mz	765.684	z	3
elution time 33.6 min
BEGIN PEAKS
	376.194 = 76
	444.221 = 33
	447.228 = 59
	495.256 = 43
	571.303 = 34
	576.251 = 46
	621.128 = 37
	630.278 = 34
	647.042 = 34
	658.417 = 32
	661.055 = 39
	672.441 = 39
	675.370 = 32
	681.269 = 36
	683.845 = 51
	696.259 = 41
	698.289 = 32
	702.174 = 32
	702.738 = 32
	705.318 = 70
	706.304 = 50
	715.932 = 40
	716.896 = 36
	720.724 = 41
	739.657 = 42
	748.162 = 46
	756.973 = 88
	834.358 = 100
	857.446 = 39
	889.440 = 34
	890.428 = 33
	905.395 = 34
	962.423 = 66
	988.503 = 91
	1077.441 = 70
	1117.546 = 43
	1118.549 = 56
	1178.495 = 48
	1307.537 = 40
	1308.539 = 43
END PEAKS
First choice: ARPVFTC(+57.02)GVETDGAEEEASGGR 0.90
Calculated monoisotopic mass: 2294.0233 Da
Backbone bonds with an ion: 10 of 21
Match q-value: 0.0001
Source protein: Uncharacterized protein (TGME49_212140, S8F060)
Order not fixed by the main ion series: A1-G8, S19-R22
Ion assignments:
BEGIN PEAKS
	376.194 = 76 <y(4)>
	444.221 = 33 <none>
	447.228 = 59 <y(5)>
	495.256 = 43 <none>
	571.303 = 34 <none>
	576.251 = 46 <none>
	621.128 = 37 <none>
	630.278 = 34 <none>
	647.042 = 34 <none>
	658.417 = 32 <none>
	661.055 = 39 <none>
	672.441 = 39 <none>
	675.370 = 32 <none>
	681.269 = 36 <none>
	683.845 = 51 <none>
	696.259 = 41 <none>
	698.289 = 32 <none>
	702.174 = 32 <none>
	702.738 = 32 <none>
	705.318 = 70 <y(7)>
	706.304 = 50 <none>
	715.932 = 40 <none>
	716.896 = 36 <none>
	720.724 = 41 <none>
	739.657 = 42 <none>
	748.162 = 46 <none>
	756.973 = 88 <none>
	834.358 = 100 <y(8)>
	857.446 = 39 <none>
	889.440 = 34 <b(8)>
	890.428 = 33 <none>
	905.395 = 34 <y(9)>
	962.423 = 66 <y(10)>
	988.503 = 91 <b(9)>
	1077.441 = 70 <y(11)>
	1117.546 = 43 <b(10)>
	1118.549 = 56 <b(10) iso1>
	1178.495 = 48 <y(12)>
	1307.537 = 40 <y(13)>
	1308.539 = 43 <y(13) iso1>
END PEAKS

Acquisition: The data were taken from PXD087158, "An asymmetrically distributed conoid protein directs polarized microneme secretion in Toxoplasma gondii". Species: Toxoplasma gondii ME49. Biotinylated proteins enriched on streptavidin magnetic beads, separated by SDS-PAGE, in-gel reduced, alkylated and trypsin-digested; peptides analysed by LC-MS/MS on Orbitrap Astral and Orbitrap Eclipse. Sample conditions: extract: streptavidin enrichment of biotinylated proteins, in-gel tryptic digest. Protein cleavage by trypsin.